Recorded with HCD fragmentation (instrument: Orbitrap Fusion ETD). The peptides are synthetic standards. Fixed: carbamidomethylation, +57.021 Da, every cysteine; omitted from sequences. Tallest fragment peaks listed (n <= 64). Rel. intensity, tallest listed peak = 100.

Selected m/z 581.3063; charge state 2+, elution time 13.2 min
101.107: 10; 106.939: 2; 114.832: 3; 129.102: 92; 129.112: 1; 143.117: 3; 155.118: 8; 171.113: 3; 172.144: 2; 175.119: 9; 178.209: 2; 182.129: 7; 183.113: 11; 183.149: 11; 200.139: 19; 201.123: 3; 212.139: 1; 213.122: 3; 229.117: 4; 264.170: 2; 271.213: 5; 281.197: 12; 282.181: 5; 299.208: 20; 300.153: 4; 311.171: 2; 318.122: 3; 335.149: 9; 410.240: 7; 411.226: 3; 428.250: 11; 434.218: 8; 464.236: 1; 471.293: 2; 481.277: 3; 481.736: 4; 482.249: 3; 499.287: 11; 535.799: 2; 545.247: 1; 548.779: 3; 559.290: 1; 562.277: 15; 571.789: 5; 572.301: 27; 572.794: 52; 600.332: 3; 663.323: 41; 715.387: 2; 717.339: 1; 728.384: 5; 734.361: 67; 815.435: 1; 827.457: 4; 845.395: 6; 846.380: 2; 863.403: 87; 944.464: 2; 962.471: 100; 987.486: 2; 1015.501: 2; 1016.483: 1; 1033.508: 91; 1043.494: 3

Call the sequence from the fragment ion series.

Charge 2+ and m/z 581.3063 put the neutral mass of the precursor at 1160.598 Da.

y series, read from the C-terminus, beginning at water plus a proton (19.018):
y1 175.119: +156.101 = R
y2 335.149: +160.030 = C(+57.02)
y3 434.218: +99.069 = V
y4 562.277: +128.059 = Q
y5 663.323: +101.046 = T
y6 734.361: +71.038 = A
y7 863.403: +129.042 = E
y8 962.471: +99.068 = V
y9 1033.508: +71.037 = A
Final y -> MH+: 128.10 = K

b-ion series, N-terminus onward, starting at 1.007 (a proton):
b2 200.139: +199.132 = possibly A + K
b3 299.208: +99.069 = V
b4 428.250: +129.042 = E
b5 499.287: +71.037 = A
b6 600.332: +101.045 = T
b8 827.457: +227.125 = possibly A + R, or L/I + N, or Q + V
b9 987.486: +160.029 = C(+57.02)
The last b ion falls 156.11 short of MH+ minus water, which corresponds to R

Spectrum assigned to KAVEATQVCR (calc. 1160.597 Da).

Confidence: near certain, 99%
Fragment annotation:
101.107  a1
129.112  R immonium
143.117  int(AV-CO)
171.113  int(AV)
172.144  a2
175.119  y1
182.129  b2-H2O
183.113  b2-NH3
200.139  b2
201.123  int(VE-CO)
229.117  int(VE)
271.213  a3
281.197  b3-H2O
282.181  b3-NH3
299.208  b3
300.153  int(AVE)
318.122  y2-NH3
335.149  y2
410.240  b4-H2O
411.226  b4-NH3
428.250  b4
434.218  y3
471.293  a5
481.277  b5-H2O
481.736  y8^2
499.287  b5
545.247  y4-NH3
562.277  y4
572.301  p-H2O^2
572.794  p-NH3^2
600.332  b6
663.323  y5
717.339  y6-NH3
734.361  y6
827.457  b8
845.395  y7-H2O
846.380  y7-NH3
863.403  y7
944.464  y8-H2O
962.471  y8
987.486  b9
1015.501  y9-H2O
1016.483  y9-NH3
1033.508  y9